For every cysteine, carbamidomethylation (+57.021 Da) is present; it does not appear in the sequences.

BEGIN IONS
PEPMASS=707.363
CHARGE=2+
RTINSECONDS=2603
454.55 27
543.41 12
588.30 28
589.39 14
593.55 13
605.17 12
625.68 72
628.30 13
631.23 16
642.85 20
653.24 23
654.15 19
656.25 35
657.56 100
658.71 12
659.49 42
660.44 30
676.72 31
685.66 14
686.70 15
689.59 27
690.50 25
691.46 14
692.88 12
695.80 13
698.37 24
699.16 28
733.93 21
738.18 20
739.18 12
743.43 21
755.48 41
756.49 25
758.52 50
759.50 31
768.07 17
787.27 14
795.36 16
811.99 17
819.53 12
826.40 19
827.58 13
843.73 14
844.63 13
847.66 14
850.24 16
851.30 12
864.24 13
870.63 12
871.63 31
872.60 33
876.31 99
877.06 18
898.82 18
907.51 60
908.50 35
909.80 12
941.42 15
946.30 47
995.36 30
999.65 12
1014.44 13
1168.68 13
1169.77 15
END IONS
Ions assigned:
588.30 y5
659.49 y6 +A
758.52 y7 +V
871.63 y8 +L
999.65 y9 +Q
593.55 y11(2+) +DA
543.41 b5
656.25 b6 +L
755.48 b7 +V
826.40 b8 +A
941.42 b9 +D
1168.68 b11 +NI
698.37 p-18(2+)
589.39 y5 M+1
756.49 b7 M+1
759.50 y7 M+1
Rank 1: DLDAQLVADNIAR (99%)
Modified residues: none
Theoretical neutral mass: 1412.7260 Da
Matched intensity: 26%
Source protein: Small ribosomal subunit protein uS3 (rpsC, P21465)
Location: 109-121
Organism: Bacillus subtilis
Precursor neutral mass: 1412.711 Da
Peptide ends: one end was not made by the enzyme

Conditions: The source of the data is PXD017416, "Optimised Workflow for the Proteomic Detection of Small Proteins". The sample derives from Bacillus subtilis subsp. subtilis str. 168. Conditions of this sample: strain: 168 trp+; material: cells (intracellular proteins); extract: Arg-C digest; method: LTQ Orbitrap Elite, CID. The fragments were produced by CID. MS2 resolution: low (0.5 m/z tolerance).